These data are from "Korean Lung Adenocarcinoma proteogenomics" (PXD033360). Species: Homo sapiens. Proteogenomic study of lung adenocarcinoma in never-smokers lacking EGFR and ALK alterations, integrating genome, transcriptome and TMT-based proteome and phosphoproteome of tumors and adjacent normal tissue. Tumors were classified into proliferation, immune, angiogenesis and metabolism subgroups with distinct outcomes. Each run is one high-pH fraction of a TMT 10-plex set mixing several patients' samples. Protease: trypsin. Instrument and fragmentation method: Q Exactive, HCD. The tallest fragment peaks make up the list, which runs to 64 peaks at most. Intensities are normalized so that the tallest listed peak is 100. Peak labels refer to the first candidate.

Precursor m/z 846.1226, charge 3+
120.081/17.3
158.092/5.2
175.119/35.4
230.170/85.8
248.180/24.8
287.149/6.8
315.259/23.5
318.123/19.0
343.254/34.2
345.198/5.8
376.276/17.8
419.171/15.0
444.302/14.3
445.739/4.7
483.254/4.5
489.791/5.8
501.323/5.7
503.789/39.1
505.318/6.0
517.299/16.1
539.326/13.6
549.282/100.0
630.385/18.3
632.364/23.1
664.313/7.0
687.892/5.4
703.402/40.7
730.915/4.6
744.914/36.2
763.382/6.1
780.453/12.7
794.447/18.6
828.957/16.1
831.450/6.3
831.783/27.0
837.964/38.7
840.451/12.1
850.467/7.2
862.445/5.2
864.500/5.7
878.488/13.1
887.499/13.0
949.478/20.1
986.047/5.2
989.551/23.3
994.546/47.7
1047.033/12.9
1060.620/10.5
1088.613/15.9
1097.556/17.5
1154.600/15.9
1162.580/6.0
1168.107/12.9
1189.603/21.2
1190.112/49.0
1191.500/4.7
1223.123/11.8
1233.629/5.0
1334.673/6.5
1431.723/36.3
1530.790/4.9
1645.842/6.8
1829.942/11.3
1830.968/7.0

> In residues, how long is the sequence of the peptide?
Residues: 21.

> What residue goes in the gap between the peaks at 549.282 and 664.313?
Measured gap 115.031 versus residue mass 115.027: a match to aspartate (D).

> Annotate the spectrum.
immonium F at 120.081; y1-NH3+ at 158.092; y1+ at 175.119; cleaved tag at 230.170; a1+ at 315.259; y2-NH3+ at 318.123; b1+ at 343.254; y3-NH3+ at 419.171; b2+ at 444.302; internal-PTANV at 483.254; b3+ at 501.323; b7++ at 503.789; y4+ at 549.282; b4+ at 632.364; y5+ at 664.313; b11++ at 687.892; b5+ at 703.402; b12++ at 744.914; y6+ at 763.382; b13++ at 794.447; b14-H2O++ at 828.957; b14++ at 837.964; precursor-NH3+++ at 840.451; b6+ at 850.467; y7+ at 862.445; b15-H2O++ at 878.488; b15++ at 887.499; y8+ at 949.478; b7-NH3+ at 989.551; b17++ at 994.546; y19++ at 1047.033; b8-NH3+ at 1088.613; y20++ at 1097.556; y10+ at 1162.580; y11+ at 1233.629; y12+ at 1334.673; y13+ at 1431.723; y14+ at 1530.790

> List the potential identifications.
[TMT6plex]-LTGMAFRVPTANVSVVDLTC[Carbamidomethyl]R
How sure: confident
Competing matches: none

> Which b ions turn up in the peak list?
b1, b2, b3, b4, b5, b6, b7, b11, b12, b13, b14, b15 and b17.

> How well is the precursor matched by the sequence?
theoretical_mz=846.1241; error=-1.8 ppm.